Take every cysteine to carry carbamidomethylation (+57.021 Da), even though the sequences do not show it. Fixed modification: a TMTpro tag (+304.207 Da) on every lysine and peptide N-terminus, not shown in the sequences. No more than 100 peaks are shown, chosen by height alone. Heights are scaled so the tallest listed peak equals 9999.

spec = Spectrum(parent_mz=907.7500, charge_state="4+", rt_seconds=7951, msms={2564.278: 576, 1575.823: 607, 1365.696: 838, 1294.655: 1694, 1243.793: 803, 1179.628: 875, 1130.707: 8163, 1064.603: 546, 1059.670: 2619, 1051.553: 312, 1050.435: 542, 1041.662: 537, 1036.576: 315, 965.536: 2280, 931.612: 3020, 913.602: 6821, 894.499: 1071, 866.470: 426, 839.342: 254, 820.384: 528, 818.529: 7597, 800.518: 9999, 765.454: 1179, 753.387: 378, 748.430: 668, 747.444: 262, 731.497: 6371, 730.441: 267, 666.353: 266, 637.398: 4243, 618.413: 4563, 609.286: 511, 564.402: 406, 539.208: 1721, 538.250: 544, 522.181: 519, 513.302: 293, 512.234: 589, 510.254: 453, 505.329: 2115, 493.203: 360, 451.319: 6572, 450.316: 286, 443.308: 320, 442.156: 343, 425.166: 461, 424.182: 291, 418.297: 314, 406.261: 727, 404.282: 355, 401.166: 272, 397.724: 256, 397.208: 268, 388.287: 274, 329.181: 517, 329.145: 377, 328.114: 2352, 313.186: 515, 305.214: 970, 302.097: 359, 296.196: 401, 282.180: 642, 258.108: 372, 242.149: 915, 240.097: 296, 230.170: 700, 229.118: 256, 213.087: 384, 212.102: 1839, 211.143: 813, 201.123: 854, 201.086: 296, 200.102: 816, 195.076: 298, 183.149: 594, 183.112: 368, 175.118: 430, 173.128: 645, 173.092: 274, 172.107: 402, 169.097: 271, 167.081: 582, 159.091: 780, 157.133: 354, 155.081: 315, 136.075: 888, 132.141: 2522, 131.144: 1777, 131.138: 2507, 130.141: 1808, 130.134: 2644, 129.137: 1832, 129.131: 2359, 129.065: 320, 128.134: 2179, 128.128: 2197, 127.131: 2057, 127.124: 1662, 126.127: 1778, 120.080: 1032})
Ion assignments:
ion	m/z
b5-H2O	800.518
b8	1130.707
b5	818.529
b6-H2O	913.602
y1	451.319
b4	731.497
b3	618.413
y2	637.398
b6	931.612
reporter ion	130.134
b7	1059.670
reporter ion	132.141
reporter ion	131.138
reporter ion	129.131
internal-PDD	328.114
y5	965.536
reporter ion	128.128
reporter ion	128.134
b2	505.329
reporter ion	127.131
internal-PN	212.102
reporter ion	129.137
reporter ion	130.141
reporter ion	126.127
reporter ion	131.144
internal-PNPDD	539.208
y8	1294.655
reporter ion	127.124
y3	765.454
y4	894.499
tag ion	305.214
internal-IQ	242.149
y7	1179.628
internal-LS	201.123
y9	1365.696
internal-QA	200.102
internal-PL	211.143
b9	1243.793
imm(W)	159.091
b1	406.261
y3-NH3	748.430
internal-LS-CO	173.128
internal-PLA	282.180
y11	1575.823
internal-PL-CO	183.149
internal-PLAN(deam)D	512.234
y6	1064.603
internal-PDDPL	538.250
b7-H2O	1041.662
internal-SIQ	329.181
internal-IQA	313.186
internal-PDDPLA	609.286
internal-PDDP	425.166
internal-QA-CO	172.107
internal-PD	213.087
internal-AEQ	329.145
internal-EQ	258.108
internal-LS-H2O	183.112
internal-AN(deam)D	302.097
internal-NPDD	442.156
internal-AE	201.086
internal-EQ-H2O	240.097
internal-PNPD	424.182
internal-AE-CO	173.092
internal-AN(deam)DV	401.166
internal-AP	169.097
internal-DPLA	397.208
y3-H2O	747.444
Ranking:
1. TVLLSIQALLSAPNPDDPLAN(deam)DVAEQWK 0.99
Elemental formula: C151[13C]14H265N35[15N]4O51; Cleavages seen: 19 of 27; Source protein: Ubiquitin-conjugating enzyme E2 N (Ube2n, P61089); Organism: Mus musculus; Order taken from the database: L10-D17, P18-L19

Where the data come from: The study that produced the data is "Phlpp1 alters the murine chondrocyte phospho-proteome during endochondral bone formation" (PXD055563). The sample was obtained from Mus musculus. Sample details: material: chondrocytes; extract: total protein (unenriched); fraction: 09. The peptides result from digestion with trypsin. Instrument | Orbitrap Fusion Lumos.